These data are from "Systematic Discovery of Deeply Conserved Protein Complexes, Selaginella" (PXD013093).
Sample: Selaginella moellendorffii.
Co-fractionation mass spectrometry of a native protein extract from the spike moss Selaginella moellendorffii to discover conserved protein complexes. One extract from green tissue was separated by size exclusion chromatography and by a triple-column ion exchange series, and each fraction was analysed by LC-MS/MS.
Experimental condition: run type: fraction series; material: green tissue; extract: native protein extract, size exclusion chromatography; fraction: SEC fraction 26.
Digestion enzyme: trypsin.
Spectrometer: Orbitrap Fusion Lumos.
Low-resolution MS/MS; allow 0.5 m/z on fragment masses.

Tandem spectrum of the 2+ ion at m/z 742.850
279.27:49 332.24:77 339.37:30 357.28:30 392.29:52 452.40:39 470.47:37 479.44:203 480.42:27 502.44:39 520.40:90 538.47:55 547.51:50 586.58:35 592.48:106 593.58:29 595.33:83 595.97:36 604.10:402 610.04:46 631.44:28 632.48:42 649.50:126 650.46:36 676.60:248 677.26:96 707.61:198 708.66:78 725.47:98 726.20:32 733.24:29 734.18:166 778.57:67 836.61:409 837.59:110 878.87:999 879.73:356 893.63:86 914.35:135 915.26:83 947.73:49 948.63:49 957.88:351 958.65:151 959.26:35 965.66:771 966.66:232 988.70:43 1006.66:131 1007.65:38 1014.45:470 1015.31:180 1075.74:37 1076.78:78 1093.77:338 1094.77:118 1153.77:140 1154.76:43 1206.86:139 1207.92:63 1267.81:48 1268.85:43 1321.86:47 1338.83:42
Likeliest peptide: YDLQEEDLFNAK [99%]
Mods: none
Molecular formula: C66H97N15O24
Bonds covered: 11 of 11
Measured neutral mass: 1483.685 Da
Stretches of unproven order: none
Ion assignments:
279.27 b_2
392.29 b_3
479.44 y_4
480.42 y_4 13C
502.44 b_4-H2O
520.40 b_4
538.47 y_9-H2O^2
547.51 y_9^2
592.48 y_5
593.58 y_5 13C
604.10 y_10^2
631.44 b_5-H2O
632.48 b_5-NH3
649.50 b_5
650.46 b_5 13C
707.61 y_6
708.66 y_6 13C
734.18 parent-H2O^2
778.57 b_6
836.61 y_7
837.59 y_7 13C
893.63 b_7
947.73 y_8-H2O
965.66 y_8
966.66 y_8 13C
988.70 b_8-H2O
1006.66 b_8
1007.65 b_8 13C
1075.74 y_9-H2O
1076.78 y_9-NH3
1093.77 y_9
1094.77 y_9 13C
1153.77 b_9
1154.76 b_9 13C
1206.86 y_10
1207.92 y_10 13C
1267.81 b_10
1268.85 b_10 13C
1321.86 y_11
1338.83 b_11